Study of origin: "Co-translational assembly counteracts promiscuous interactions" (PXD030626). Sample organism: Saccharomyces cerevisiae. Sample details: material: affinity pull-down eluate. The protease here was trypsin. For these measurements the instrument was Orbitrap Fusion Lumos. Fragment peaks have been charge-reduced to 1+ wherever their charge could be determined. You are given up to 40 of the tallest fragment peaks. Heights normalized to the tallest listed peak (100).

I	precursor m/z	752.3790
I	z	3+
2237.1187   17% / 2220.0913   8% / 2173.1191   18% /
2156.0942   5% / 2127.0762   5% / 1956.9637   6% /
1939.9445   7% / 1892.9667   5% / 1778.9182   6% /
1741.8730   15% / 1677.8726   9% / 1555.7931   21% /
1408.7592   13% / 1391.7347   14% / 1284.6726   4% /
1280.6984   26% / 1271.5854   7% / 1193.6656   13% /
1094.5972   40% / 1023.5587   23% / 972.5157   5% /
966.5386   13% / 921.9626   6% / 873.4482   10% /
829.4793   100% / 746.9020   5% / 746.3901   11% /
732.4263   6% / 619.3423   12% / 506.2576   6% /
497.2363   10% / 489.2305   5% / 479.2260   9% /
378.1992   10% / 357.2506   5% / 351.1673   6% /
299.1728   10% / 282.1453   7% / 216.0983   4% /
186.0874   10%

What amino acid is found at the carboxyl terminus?
Lysine [K].

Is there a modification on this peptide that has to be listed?
Yes: oxidation on M7.

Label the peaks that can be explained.
y4	378.20
y5 +Q	506.26
y6 +L	619.34
y7 +L	732.43
y8 +P	829.48
y9 +H	966.54
y10 +G	1023.56
y11 +A	1094.60
y12 +V	1193.67
y13 +S	1280.70
y14 +Q	1408.76
y15 +M[+15.9949]	1555.79
y16 +W	1741.87
y17^2+ +T	921.96
y18 +N	1956.96
y20 +GL	2127.08
b2 +QG	186.09
b3 +L	299.17
y5-NH3	489.23
y14-NH3	1391.73
y16-CH4SO	1677.87
y17-CH4SO	1778.92
y18-CH4SO	1892.97
y18-NH3	1939.94
b3-NH3	282.15
b5-NH3	497.24
b12-H2O	1271.59
internal-NT	216.10

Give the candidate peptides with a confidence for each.
QGLNTWM[+15.9949]QSVAGHPLLQSGSK (near certain, 98%)

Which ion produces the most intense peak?
The signal at m/z 829.4793 corresponds to y8, namely the last 8 residues (PLLQSGSK), charge 1+.

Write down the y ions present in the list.
y4, y5, y6, y7, y8, y9, y10, y11, y12, y13, y14, y15, y16, y17, y18 and y20.

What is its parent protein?
Sorting nexin-3 (SNX3, Q08826), residues 129 to 149.